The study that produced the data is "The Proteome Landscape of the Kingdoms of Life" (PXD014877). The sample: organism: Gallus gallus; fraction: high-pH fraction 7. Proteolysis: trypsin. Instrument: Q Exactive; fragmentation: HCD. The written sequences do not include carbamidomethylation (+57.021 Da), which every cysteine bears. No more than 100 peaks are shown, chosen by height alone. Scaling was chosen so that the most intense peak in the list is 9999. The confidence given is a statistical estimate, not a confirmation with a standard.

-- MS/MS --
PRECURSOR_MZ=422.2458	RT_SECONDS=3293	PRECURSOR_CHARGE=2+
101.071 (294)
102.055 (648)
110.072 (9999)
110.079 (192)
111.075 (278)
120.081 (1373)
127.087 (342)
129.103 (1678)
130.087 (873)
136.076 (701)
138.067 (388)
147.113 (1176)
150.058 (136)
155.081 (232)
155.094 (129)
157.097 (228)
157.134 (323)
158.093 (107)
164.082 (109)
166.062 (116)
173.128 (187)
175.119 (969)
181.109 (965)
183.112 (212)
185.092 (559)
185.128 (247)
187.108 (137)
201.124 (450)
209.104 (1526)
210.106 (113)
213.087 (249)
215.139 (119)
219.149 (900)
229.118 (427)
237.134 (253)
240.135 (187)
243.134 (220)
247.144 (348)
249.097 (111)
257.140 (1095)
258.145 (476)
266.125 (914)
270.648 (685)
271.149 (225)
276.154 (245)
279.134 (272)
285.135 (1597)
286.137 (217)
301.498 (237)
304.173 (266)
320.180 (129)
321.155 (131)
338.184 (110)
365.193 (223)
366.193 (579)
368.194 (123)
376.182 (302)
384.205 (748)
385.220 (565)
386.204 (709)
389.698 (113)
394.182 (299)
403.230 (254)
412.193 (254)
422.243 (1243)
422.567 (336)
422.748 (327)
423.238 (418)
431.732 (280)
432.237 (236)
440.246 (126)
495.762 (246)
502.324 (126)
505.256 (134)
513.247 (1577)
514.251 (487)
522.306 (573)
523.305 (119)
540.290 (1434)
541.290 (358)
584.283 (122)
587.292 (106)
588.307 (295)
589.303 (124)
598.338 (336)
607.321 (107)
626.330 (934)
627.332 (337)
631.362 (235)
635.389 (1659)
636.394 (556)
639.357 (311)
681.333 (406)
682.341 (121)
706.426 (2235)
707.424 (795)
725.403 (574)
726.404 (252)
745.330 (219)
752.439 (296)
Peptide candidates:
- HALALYR, probability 0.99
Modified residues: none
Elemental formula: C39H62N12O9
Monoisotopic mass: 842.4763 Da
Error: +0.9 ppm
Matched intensity: 40%
Cleavage: one end was not made by the enzyme
Residues the ladder does not order: A4-L5
What each peak is:
- immonium H, 110.072
- immonium H iso1, 111.075
- immonium Y, 136.076
- y1-NH3, 158.093
- y1, 175.119
- a2, 181.109
- b2, 209.104
- b2 iso1, 210.106
- y2-NH3, 321.155
- y2, 338.184
- prec 2+, 422.243
- prec 2+ iso1, 422.748
- y4, 522.306
- y4 iso1, 523.305
- y5, 635.389
- y5 iso1, 636.394
- y6, 706.426
- y6 iso1, 707.424